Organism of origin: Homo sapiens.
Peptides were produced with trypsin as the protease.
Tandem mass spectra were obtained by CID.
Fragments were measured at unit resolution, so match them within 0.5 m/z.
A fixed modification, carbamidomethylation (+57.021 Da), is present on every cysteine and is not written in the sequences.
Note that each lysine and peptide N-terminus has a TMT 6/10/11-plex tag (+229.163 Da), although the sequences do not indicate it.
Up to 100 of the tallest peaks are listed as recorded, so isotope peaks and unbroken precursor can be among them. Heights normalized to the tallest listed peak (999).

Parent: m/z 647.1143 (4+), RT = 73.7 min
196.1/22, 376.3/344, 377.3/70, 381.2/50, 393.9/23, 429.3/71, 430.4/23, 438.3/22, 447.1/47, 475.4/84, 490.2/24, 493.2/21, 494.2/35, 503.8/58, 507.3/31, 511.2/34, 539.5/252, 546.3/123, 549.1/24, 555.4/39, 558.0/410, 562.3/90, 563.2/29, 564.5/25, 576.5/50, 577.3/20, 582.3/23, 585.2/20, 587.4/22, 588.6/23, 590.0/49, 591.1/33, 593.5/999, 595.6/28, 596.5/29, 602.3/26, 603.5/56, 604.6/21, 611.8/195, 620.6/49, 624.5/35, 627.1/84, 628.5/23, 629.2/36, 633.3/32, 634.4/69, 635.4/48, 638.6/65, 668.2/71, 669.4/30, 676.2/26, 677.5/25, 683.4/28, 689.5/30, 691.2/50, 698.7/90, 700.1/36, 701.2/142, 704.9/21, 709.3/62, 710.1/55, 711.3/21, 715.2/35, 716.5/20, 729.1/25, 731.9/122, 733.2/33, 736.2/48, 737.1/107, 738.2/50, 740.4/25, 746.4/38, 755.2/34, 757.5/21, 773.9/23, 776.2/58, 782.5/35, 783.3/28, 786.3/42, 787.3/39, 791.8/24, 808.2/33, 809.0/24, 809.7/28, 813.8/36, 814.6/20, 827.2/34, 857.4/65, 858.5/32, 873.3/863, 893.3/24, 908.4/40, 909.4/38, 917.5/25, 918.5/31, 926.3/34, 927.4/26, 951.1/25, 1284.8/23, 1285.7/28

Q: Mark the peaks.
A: y1 376.3 | y1 M+1 377.3 | y2 475.4 | b8++ 558.0 | y3 562.3 | y3 M+1 563.2 | y11++ 701.2 | b6 857.4 | b6 M+1 858.5

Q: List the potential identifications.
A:
  DQLEAAQEAVPPADIVFSVK	high, 99%

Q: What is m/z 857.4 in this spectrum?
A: m/z 857.4 = b6; the first 6 residues (DQLEAA), charge 1+.